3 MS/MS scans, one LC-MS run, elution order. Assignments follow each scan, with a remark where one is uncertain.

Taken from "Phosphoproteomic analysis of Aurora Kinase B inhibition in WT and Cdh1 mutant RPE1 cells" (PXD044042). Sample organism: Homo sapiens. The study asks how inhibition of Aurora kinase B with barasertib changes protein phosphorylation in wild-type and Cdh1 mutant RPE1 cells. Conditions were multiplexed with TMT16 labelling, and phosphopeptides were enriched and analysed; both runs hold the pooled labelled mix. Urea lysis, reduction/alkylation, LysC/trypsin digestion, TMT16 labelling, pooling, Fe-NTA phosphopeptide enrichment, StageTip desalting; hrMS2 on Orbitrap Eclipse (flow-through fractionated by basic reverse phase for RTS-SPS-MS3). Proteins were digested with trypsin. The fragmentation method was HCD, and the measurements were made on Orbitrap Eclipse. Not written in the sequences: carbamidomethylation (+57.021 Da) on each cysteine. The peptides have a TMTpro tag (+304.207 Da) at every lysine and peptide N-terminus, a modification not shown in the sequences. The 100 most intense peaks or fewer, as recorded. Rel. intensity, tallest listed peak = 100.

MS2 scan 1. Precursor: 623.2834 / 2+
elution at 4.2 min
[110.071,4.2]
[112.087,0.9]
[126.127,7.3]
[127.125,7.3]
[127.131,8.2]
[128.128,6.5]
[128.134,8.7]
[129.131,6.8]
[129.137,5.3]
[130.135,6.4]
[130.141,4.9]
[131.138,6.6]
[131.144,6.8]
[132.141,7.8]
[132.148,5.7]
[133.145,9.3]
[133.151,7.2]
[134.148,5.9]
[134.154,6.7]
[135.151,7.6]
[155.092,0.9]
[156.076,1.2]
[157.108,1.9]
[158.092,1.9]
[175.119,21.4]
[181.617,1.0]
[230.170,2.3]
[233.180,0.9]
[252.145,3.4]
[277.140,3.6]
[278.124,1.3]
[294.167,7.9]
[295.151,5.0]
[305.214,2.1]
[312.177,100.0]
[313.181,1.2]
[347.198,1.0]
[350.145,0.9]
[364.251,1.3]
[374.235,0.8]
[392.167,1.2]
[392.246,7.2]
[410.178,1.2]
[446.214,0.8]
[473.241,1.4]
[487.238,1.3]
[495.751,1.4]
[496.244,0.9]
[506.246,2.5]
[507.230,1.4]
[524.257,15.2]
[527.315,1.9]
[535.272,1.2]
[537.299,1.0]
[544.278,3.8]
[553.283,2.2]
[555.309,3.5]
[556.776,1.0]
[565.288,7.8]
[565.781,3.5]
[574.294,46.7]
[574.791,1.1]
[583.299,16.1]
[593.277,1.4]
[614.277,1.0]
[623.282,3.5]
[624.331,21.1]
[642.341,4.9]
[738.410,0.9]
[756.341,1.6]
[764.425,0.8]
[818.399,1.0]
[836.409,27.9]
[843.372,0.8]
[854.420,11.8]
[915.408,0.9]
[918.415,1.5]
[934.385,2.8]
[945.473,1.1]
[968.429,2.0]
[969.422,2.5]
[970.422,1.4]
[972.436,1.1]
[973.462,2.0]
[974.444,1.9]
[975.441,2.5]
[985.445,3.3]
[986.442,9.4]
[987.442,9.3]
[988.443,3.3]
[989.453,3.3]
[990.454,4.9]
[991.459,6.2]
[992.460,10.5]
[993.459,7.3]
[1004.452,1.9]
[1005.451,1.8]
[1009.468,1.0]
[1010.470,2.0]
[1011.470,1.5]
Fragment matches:
y1: 175.119
y2: 312.177
y4: 524.257
b1: 392.246
b2: 555.309
b5: 934.385
y1-18: 157.108
y1-17: 158.092
y2-18: 294.167
y2-17: 295.151
y3-17: 410.178
y4-18: 506.246
y4-17: 507.230
y5-98: 593.277
y6-98: 756.341
b2-18: 537.299
b5-98: 836.409
b6-98: 973.462
b6-98^2: 487.238
a1: 364.251
a2: 527.315
prec-98^2: 574.294
prec-18^2: 614.277
prec^2: 623.282
internal PDH: 350.145
immonium H: 110.071
immonium R-17: 112.087
tag ion: 305.214
reporter ion: 126.127
reporter ion: 127.125
reporter ion: 127.131
reporter ion: 128.128
reporter ion: 128.134
reporter ion: 129.131
reporter ion: 129.137
reporter ion: 130.135
reporter ion: 130.141
reporter ion: 131.138
reporter ion: 131.144
reporter ion: 132.141
reporter ion: 132.148
reporter ion: 133.145
reporter ion: 133.151
reporter ion: 134.148
reporter ion: 134.154
reporter ion: 135.151
y2 13C: 313.181
prec-98^2 13C: 574.791
Peptide: SYS(ph)PDHR
ID confidence: firm, 99%
Competing matches: none
Calculated monoisotopic mass: 1244.5512 Da
Mass error: +0.9 ppm
Backbone bonds with an ion: 5 of 6

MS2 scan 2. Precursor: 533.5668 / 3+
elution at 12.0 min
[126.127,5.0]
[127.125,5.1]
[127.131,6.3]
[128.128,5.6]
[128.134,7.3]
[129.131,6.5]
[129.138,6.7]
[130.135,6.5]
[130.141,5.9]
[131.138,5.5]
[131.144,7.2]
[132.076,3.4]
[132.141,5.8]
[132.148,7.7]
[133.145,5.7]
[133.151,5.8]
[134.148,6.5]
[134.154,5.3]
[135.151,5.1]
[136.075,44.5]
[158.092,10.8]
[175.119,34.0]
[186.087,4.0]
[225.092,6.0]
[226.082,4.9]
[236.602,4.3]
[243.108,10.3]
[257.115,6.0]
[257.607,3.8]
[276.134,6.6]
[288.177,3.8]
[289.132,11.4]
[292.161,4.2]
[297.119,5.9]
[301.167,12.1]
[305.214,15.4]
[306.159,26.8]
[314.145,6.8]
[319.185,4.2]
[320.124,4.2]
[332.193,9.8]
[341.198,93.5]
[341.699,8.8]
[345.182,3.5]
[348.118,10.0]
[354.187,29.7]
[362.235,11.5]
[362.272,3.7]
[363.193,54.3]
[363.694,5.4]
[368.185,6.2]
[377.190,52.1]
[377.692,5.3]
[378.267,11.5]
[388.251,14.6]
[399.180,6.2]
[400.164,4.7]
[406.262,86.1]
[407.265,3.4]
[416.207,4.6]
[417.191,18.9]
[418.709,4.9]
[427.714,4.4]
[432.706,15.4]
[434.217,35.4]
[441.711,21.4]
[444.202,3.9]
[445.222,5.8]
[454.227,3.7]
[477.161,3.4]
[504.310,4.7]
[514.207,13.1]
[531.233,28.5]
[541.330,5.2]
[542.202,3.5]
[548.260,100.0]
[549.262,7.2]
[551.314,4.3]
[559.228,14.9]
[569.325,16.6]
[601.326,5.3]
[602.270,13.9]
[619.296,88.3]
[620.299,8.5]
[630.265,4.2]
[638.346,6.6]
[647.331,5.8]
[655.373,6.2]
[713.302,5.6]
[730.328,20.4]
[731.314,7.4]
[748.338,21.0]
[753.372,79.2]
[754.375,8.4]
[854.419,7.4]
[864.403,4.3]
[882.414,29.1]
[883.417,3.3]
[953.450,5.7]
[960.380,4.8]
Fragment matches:
y1: 175.119
y2: 306.159
y3: 434.217
y4: 548.260
y5: 619.296
y6: 748.338
b1: 406.262
b2: 569.325
y1-17: 158.092
y2-17: 289.132
y3-18: 416.207
y3-17: 417.191
y4-17: 531.233
y5-17: 602.270
y6-18: 730.328
y6-17: 731.314
b2-18: 551.314
b3-98: 638.346
b4-98: 753.372
b5-98: 882.414
b6-98: 953.450
a1: 378.267
a2: 541.330
internal AN: 186.087
internal NQ: 243.108
internal ANQ: 314.145
immonium Y: 136.075
tag ion: 305.214
reporter ion: 126.127
reporter ion: 127.125
reporter ion: 127.131
reporter ion: 128.128
reporter ion: 128.134
reporter ion: 129.131
reporter ion: 129.138
reporter ion: 130.135
reporter ion: 130.141
reporter ion: 131.138
reporter ion: 131.144
reporter ion: 132.141
reporter ion: 132.148
reporter ion: 133.145
reporter ion: 133.151
reporter ion: 134.148
reporter ion: 134.154
reporter ion: 135.151
b1 13C: 407.265
y4 13C: 549.262
y5 13C: 620.299
b4-98 13C: 754.375
b5-98 13C: 883.417
Peptide: TYS(ph)DEANQMR
ID confidence: firm, 99%
Competing matches: none
Calculated monoisotopic mass: 1597.6768 Da
Mass error: +1.1 ppm
Backbone bonds with an ion: 8 of 9

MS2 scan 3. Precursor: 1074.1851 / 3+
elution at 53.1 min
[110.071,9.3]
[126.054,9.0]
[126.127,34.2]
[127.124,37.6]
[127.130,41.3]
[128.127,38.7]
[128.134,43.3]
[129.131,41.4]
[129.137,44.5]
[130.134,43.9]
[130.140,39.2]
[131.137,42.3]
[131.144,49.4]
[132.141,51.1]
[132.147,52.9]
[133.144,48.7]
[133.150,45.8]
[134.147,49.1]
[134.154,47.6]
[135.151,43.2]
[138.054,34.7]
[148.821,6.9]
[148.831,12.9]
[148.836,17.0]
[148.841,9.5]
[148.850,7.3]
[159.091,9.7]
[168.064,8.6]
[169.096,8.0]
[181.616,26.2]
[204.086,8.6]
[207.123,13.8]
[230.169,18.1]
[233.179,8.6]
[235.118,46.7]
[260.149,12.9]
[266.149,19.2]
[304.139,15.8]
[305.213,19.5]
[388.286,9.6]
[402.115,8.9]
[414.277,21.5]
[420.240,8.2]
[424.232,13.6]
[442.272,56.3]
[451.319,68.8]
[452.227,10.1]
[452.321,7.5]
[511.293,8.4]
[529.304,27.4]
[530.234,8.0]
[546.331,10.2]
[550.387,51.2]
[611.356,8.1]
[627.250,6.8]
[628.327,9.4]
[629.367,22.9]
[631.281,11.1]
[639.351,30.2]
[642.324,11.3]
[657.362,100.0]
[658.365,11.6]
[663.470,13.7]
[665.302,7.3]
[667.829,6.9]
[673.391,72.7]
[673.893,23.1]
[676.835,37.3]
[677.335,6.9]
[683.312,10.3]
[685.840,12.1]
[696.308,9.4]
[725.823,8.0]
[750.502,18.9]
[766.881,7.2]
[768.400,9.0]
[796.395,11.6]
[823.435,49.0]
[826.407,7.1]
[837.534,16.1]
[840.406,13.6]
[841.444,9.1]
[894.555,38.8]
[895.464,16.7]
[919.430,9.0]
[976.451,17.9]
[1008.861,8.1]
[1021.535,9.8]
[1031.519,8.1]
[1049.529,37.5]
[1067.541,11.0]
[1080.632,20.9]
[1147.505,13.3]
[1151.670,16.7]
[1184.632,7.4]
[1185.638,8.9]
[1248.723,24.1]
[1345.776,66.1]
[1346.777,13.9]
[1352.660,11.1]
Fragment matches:
y1: 451.319
y2: 550.387
y3: 663.470
y4: 750.502
y5: 837.534
y6: 894.555
y7: 1080.632
y8: 1151.670
y9: 1248.723
y10: 1345.776
y10^2: 673.391
b1: 442.272
b2: 529.304
b3: 657.362
b7: 1147.505
b2-18: 511.293
b3-18: 639.351
b5-98: 823.435
b7-98: 1049.529
b9-98^2: 642.324
b10-98^2: 725.823
a1: 414.277
a3: 629.367
internal PA: 169.096
internal PH-28: 207.123
internal PH: 235.118
internal PPA: 266.149
internal PHS(ph): 402.115
internal PPAW: 452.227
immonium H: 110.071
immonium W: 159.091
tag ion: 305.213
reporter ion: 126.127
reporter ion: 127.124
reporter ion: 127.130
reporter ion: 128.127
reporter ion: 128.134
reporter ion: 129.131
reporter ion: 129.137
reporter ion: 130.134
reporter ion: 130.140
reporter ion: 131.137
reporter ion: 131.144
reporter ion: 132.141
reporter ion: 132.147
reporter ion: 133.144
reporter ion: 133.150
reporter ion: 134.147
reporter ion: 134.154
reporter ion: 135.151
y1 13C: 452.321
b3 13C: 658.365
y10^2 13C: 673.893
y10 13C: 1346.777
Peptide: HSQPS(ph)PEPHS(ph)PTEPPAWGSSIVK
ID confidence: fair, 70%
Competing matches: HSQPS(ph)PEPHSPT(ph)EPPAWGSSIVK, speculative, 25%